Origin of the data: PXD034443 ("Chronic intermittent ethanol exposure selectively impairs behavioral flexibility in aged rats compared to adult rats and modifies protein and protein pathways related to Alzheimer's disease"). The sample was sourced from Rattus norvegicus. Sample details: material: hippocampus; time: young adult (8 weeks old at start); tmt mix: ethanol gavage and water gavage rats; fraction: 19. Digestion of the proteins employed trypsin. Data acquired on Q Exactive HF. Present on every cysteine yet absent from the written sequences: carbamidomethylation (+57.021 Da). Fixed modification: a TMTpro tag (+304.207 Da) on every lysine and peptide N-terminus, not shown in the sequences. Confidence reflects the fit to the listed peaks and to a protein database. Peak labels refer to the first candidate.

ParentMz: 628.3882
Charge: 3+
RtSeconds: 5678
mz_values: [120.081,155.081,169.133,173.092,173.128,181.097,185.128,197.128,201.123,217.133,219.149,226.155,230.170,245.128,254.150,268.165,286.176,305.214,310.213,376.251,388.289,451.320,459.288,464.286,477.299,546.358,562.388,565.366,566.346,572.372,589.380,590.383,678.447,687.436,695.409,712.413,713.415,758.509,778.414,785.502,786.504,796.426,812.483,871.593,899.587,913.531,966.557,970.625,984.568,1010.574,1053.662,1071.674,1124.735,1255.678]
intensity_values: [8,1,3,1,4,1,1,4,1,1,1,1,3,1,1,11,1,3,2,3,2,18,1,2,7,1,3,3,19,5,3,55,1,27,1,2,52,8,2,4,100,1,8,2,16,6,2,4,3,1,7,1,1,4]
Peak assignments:
m/z 451.320: y1
m/z 566.346: y2
m/z 713.415: y3
m/z 812.483: y4
m/z 913.531: y5
m/z 984.568: y6
m/z 376.251: b1
m/z 477.299: b2
m/z 590.383: b3
m/z 687.436: b4
m/z 786.504: b5
m/z 899.587: b6
m/z 970.625: b7
m/z 1071.674: b8
m/z 695.409: y3-18
m/z 966.557: y6-18
m/z 459.288: b2-18
m/z 572.372: b3-18
m/z 1053.662: b8-18
m/z 562.388: a3
m/z 758.509: a5
m/z 871.593: a6
m/z 155.081: AT-18 internal
m/z 169.133: PV-28 internal
m/z 173.092: AT internal
m/z 173.128: TV-28 internal
m/z 185.128: IA internal
m/z 197.128: PV internal
m/z 201.123: TV internal
m/z 268.165: IAT-18 internal
m/z 286.176: IAT internal
m/z 310.213: LPV internal
m/z 120.081: F immonium
m/z 305.214: whole tag
Call: ATLPVIATVFDK [0.99]
Modified residues: only the fixed ones
Theoretical neutral mass: 1882.1425 Da
Bonds covered: 11 of 11
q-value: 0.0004
Source protein: Regulator of MON1-CCZ1 complex (Rmc1, Q5PPI8)
Protein positions: 404-415
Observed mass: 1882.143 Da
Order not shown by the fragments: none